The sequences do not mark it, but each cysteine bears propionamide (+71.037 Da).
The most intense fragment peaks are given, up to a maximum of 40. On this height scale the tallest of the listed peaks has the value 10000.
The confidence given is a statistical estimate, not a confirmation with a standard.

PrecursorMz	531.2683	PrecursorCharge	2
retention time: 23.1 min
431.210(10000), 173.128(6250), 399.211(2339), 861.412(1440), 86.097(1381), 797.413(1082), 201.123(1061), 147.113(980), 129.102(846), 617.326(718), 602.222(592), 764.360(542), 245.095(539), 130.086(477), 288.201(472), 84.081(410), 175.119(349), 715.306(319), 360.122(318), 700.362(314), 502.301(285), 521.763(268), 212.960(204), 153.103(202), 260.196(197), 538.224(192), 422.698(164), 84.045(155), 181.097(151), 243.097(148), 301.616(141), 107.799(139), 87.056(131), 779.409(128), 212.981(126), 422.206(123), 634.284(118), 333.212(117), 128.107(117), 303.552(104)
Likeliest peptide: SIPM[Oxidation]DNQIK (confidence 0.99)
Mods: oxidation on M4; Chemical formula: C44H76N12O16S; Theoretical neutral mass: 1060.5223 Da; Error: -0.2 ppm; Bonds covered: 6 of 8; Protein match: NAD(P)H dehydrogenase [quinone] 1 (NQO1, A0AAA9TJ11); Residues whose order the peaks leave open: S1-I2, N6-Q7
Annotated peaks:
| m/z | ion |
|---|---|
| 84.05 | immonium Q-NH3 |
| 84.08 | immonium K-NH3 |
| 86.10 | immonium L/I |
| 87.06 | immonium N |
| 129.10 | y1-H2O |
| 130.09 | y1-NH3 |
| 147.11 | y1 |
| 173.13 | a2 |
| 201.12 | b2 |
| 245.10 | internal PM[Oxidation] |
| 260.20 | y2 |
| 360.12 | internal PM[Oxidation]D |
| 399.21 | y7-CH4SO^2 |
| 422.21 | y7-H2O^2 |
| 422.70 | y7-NH3^2 |
| 431.21 | y7^2 |
| 502.30 | y4 |
| 602.22 | internal PM[Oxidation]DNQ |
| 617.33 | y5 |
| 700.36 | y6-CH4SO |
| 715.31 | internal PM[Oxidation]DNQI |
| 764.36 | y6 |
| 797.41 | y7-CH4SO |
| 861.41 | y7 |

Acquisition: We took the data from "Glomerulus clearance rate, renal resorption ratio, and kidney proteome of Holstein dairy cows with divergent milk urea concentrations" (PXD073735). The sample is from Bos taurus. Recorded for this sample: strain: German Holstein; material: kidney cortex and medulla; medium: total mixed ration, 15% crude protein. Proteins were subjected to digestion with trypsin. Instrument | Q Exactive HF.